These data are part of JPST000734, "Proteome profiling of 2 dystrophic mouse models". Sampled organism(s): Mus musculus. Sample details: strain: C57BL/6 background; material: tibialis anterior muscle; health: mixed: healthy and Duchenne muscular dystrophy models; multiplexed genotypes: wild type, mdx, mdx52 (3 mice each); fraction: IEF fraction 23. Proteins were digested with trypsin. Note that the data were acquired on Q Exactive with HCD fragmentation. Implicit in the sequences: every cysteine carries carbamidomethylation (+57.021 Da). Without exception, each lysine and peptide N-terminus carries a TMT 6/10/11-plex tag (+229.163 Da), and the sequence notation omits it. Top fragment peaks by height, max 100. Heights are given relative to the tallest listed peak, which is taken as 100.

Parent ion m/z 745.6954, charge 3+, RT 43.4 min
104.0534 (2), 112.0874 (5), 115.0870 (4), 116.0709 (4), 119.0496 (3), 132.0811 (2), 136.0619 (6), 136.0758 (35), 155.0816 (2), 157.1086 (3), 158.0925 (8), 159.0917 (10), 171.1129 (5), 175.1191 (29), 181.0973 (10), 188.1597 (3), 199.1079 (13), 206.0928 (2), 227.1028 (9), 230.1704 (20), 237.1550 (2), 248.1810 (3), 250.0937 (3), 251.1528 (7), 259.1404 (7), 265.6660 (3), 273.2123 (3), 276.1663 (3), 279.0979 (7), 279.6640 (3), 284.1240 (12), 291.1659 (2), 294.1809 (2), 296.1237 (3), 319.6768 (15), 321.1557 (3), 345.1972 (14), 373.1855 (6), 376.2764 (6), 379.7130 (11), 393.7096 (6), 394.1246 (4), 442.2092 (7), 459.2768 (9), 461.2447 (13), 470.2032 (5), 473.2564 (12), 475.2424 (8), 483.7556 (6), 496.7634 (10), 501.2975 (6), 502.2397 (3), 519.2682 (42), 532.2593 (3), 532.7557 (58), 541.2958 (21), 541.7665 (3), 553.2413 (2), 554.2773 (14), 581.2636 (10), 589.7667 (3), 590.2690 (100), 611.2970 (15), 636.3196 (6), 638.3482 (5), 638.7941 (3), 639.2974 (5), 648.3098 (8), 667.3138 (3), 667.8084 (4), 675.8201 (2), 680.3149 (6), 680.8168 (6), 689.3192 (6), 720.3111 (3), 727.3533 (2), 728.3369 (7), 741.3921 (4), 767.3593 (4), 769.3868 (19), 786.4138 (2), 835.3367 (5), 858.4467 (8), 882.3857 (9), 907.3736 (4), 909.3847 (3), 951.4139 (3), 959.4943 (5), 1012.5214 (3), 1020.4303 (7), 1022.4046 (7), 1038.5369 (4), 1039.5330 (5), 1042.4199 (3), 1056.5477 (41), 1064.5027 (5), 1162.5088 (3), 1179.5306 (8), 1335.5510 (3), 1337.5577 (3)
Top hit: DRGPMYDDPTLPEGWTR
Est. probability: 99%
Next best: none
Modifications: only the fixed ones; Chemical formula: C95[13C]4H148N25[15N]O31S; Error: +0.7 ppm; Intensity explained: 73%; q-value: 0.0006; Source protein: Methyl-CpG-binding protein 2 (Mecp2, Q9Z2D6); Protein positions: 90-106; Taxon: Mus musculus; Neutral mass: 2234.064 Da
Explained peaks: 590.2690 is b8^2+, 532.7557 is b7^2+, 519.2682 is y4, 1056.5477 is y9, 136.0758 is imm(Y), 175.1191 is y1, 541.2958 is b3-NH3, 230.1704 is tag ion, 769.3868 is b5-NH3, 319.6768 is b4-NH3^2+, 345.1972 is b1, 199.1079 is internal-PT, 284.1240 is internal-PEG, 581.2636 is b8-H2O^2+, 181.0973 is internal-PT-H2O, 159.0917 is imm(W), 227.1028 is internal-PE, 858.4467 is y7, 1179.5306 is b8, 158.0925 is y1-NH3, 475.2424 is b6^2+, 648.3098 is y5, 259.1404 is y2-NH3, 728.3369 is y6-NH3, 279.0979 is internal-YD, 251.1528 is b2^2+, 393.7096 is b5^2+, 680.8168 is b10-H2O^2+ isotope, 680.3149 is b10-H2O^2+, 689.3192 is b10^2+, 373.1855 is y6^2+, 501.2975 is b2, 959.4943 is y8, 1064.5027 is b7, 470.2032 is internal-PEGW, 1039.5330 is y9-H2O isotope, 639.2974 is b9^2+ isotope, 171.1129 is internal-PT-CO, 112.0874 is imm(R-NH3), 638.3482 is b4-NH3, 1038.5369 is y9-H2O, 394.1246 is internal-YDD, 638.7941 is b9^2+, 1162.5088 is b8-NH3, 502.2397 is y4-NH3, 276.1663 is y2, 279.6640 is b3^2+, 157.1086 is y1-H2O, 155.0816 is internal-GP, 786.4138 is b5, 727.3533 is y6-H2O, 104.0534 is imm(M)